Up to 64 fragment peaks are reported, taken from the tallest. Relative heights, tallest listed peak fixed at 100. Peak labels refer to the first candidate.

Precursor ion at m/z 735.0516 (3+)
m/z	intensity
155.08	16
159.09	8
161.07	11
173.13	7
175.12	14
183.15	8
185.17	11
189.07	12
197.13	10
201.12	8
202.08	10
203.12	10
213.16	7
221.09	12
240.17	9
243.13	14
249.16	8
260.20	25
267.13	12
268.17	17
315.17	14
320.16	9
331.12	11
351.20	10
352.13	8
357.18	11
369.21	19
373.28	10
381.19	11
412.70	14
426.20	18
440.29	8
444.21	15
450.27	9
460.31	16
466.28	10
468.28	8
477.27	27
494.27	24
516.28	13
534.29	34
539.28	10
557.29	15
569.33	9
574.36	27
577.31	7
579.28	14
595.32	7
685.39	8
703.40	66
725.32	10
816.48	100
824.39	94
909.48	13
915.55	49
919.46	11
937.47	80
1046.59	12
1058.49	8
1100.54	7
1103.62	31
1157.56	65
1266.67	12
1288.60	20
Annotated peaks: 260.20 (y_2) | 373.28 (y_3) | 460.31 (y_4) | 574.36 (y_5) | 703.40 (y_6) | 816.48 (y_7) | 915.55 (y_8) | 1046.59 (y_9) | 1103.62 (y_10) | 1266.67 (y_11) | 381.19 (b_4) | 494.27 (b_5) | 595.32 (b_6) | 824.39 (b_9) | 412.70 (b_9^2+) | 937.47 (b_10) | 1100.54 (b_11) | 1157.56 (b_12) | 579.28 (b_12^2+) | 1288.60 (b_13) | 685.39 (y_6-H2O) | 577.31 (b_6-H2O) | 919.46 (b_10-H2O) | 466.28 (a_5) | 909.48 (a_10) | 161.07 (int(GM-CO)) | 173.13 (int(SL-CO)) | 185.17 (int(VL-CO)) | 189.07 (int(GM)) | 201.12 (int(SL)) | 202.08 (int(NS)) | 213.16 (int(VL)) | 221.09 (int(YG)) | 243.13 (int(LE)) | 315.17 (int(NSL)) | 331.12 (int(ENS)) | 352.13 (int(YGM)) | 357.18 (int(LEN)) | 444.21 (int(LENS))
Matches:
1. VGSHITGGDIYGMVLENSLIK, confident
Modifications: none | Formula: C97H159N25O31S | Intensity explained: 73% | Bond coverage: 14 of 20 | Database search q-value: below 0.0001 | Measured neutral mass: 2202.133 Da | Order not shown by the fragments: V1-H4, G7-D9, I20-K21

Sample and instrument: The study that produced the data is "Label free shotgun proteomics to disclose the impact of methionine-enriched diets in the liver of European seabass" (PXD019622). Taxon: Dicentrarchus labrax. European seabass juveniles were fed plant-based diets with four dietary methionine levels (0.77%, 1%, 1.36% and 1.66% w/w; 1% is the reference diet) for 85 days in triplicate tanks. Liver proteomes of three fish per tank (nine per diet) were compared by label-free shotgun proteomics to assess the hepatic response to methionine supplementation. Conditions of this sample: material: liver; time: 85 days of feeding. Digestion: trypsin. Analysis was carried out on Q Exactive.